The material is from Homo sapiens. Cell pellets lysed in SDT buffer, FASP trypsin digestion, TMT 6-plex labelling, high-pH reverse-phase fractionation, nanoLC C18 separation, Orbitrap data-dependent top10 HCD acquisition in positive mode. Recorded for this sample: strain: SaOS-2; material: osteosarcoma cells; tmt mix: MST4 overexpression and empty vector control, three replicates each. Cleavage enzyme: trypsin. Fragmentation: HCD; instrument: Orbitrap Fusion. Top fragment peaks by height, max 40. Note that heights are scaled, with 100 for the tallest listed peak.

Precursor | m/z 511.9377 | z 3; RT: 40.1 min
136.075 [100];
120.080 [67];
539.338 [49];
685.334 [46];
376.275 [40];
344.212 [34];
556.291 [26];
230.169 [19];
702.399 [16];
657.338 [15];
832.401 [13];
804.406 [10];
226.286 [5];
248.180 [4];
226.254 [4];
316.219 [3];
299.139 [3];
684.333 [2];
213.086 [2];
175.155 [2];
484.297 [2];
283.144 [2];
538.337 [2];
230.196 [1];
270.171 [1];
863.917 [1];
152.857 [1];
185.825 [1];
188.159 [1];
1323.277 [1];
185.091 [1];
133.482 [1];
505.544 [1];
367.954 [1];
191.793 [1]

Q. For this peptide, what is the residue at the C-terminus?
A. Lysine, K.

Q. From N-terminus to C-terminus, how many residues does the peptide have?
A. The peptide has 8 residues.

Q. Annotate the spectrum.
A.
ion	m/z
y_1	376.28
y_2	539.34
y_2++	270.17
y_3	702.40
b_1	344.21
b_3	556.29
b_4	685.33
b_5	832.40
a_1	316.22
a_4	657.34
a_5	804.41
int. PD-CO	185.09
int. PD	213.09
imm(F)	120.08
imm(Y)	136.08
tag ion	230.17

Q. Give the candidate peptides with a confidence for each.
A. (tmt)-NPDEFYYK(tmt) (0.99)

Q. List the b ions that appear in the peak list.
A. b1, b3, b4 and b5.

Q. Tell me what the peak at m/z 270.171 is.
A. The peak at m/z 270.171 belongs to y_2++, i.e. the last 2 residues (YK), charge 2+.